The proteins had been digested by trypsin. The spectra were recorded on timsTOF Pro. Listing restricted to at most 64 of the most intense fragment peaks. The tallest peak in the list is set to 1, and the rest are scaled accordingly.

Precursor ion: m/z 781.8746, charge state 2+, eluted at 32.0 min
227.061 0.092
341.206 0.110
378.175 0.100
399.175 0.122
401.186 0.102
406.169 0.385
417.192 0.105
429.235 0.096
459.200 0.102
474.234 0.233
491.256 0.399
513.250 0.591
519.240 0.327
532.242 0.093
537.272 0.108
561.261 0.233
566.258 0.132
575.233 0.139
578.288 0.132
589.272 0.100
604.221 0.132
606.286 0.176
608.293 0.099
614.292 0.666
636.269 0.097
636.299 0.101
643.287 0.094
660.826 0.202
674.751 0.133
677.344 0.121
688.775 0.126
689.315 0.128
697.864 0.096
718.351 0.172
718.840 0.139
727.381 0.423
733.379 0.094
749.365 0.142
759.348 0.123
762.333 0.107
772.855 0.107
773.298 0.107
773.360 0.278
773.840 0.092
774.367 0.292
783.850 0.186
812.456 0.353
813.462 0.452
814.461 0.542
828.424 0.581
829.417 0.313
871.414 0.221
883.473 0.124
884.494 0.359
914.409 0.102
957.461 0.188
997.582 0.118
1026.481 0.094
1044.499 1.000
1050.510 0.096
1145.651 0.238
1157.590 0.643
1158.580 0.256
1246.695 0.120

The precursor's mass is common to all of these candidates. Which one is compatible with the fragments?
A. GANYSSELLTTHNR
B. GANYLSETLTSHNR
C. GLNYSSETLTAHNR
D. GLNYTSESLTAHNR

B.

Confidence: 0.99
Assignments:
| m/z | ion |
|---|---|
| 513.250 | y4+ |
| 614.292 | y5+ |
| 727.381 | y6+ |
| 828.424 | y7+ |
| 957.461 | y8+ |
| 1044.499 | y9+ |
| 1157.590 | y10+ |
| 660.826 | y11++ |
| 406.169 | b4+ |
| 606.286 | b6+ |
| 1050.510 | b10+ |
| 1026.481 | y9-H2O+ |
| 378.175 | a4+ |
| 578.288 | a6+ |
| 773.360 | precursor-NH3++ |